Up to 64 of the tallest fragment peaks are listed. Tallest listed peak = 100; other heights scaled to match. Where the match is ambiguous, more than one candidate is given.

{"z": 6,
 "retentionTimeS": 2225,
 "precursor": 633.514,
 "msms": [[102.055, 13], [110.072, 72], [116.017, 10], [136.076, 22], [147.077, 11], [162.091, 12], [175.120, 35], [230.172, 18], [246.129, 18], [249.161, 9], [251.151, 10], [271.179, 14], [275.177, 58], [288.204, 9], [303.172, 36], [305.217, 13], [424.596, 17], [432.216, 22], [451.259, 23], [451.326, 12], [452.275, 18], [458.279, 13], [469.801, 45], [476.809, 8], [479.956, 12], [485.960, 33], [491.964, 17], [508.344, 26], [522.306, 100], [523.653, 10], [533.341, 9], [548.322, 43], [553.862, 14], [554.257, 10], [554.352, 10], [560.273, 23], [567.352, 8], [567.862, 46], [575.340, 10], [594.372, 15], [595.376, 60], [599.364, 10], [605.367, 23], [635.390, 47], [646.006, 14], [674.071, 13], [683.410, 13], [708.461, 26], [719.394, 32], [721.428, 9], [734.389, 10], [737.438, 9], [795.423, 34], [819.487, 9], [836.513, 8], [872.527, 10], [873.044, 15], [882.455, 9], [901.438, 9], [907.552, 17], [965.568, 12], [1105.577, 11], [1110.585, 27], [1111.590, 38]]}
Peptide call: [TMTpro]-NSK[TMTpro]PVHTTILNPHIHLMGDESAC[Carbamidomethyl]IAYIR, 99%
PTMs: a TMTpro tag on the N-terminus, a TMTpro tag on K3 and carbamidomethylation on C23
Monoisotopic mass: 3795.0210 Da
Intensity explained: 42%
Bond coverage: 13 of 27
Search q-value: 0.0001
Observed mass: 3795.040 Da
Order not fixed by the main ion series: N1-K3, P4-V5, P12-H13, I14-A22, A25-Y26
Identified fragments: {"y4+": 522.306, "immonium H": 110.072, "y5+": 635.390, "b5++": 567.862, "b3++": 469.801, "y1+": 175.120, "y6+": 795.423, "b11+++": 605.367, "immonium Y": 136.076, "b6+++": 424.596, "b11++": 907.552, "b8+++": 491.964, "y2-NH3+": 271.179, "immonium E": 102.055, "b7+++": 458.279, "b13+++": 683.410, "intact tag": 305.217, "int. HI": 251.151, "y2+": 288.204, "b8++": 737.438, "b10+++": 567.352}
Further peaks fit a co-eluting peptide: [TMTpro]-LDADYPLR (2+), giving y4+ 548.322, b4+ 719.394, y6+ 734.389, b5+ 882.455

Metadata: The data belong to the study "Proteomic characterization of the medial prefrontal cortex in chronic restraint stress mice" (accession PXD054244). Organism of origin: Mus musculus. Recorded for this sample: material: medial prefrontal cortex. Proteolysis was carried out with trypsin. What were the spectra measured on? Orbitrap Fusion Lumos.